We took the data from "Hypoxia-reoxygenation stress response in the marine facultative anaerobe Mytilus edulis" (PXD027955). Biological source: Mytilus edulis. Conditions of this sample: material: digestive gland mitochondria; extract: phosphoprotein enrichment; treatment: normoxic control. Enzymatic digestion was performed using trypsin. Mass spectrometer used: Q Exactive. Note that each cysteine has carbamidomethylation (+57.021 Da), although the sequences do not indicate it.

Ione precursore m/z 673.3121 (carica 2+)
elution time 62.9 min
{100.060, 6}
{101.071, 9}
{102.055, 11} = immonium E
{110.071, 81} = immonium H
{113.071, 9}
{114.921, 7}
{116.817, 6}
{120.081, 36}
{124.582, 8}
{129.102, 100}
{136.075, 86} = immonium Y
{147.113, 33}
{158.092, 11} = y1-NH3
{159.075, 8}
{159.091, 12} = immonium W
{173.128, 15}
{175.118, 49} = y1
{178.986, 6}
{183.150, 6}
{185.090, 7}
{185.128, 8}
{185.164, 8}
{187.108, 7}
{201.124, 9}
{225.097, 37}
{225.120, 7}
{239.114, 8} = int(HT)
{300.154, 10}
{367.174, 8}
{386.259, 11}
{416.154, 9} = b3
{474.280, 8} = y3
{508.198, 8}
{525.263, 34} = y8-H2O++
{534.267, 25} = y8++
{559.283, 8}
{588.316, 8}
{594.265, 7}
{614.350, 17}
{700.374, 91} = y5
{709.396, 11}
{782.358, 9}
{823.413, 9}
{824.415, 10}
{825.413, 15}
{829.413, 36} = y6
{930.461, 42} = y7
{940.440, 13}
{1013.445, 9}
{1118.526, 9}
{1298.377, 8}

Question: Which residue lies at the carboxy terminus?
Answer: Arginine [R].

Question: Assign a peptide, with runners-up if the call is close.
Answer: YDHTEPEIWR 99%

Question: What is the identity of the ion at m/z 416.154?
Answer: The ion observed at m/z 416.154 is b3. It represents the first 3 residues (YDH), charge 1+.

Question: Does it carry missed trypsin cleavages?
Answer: It has none.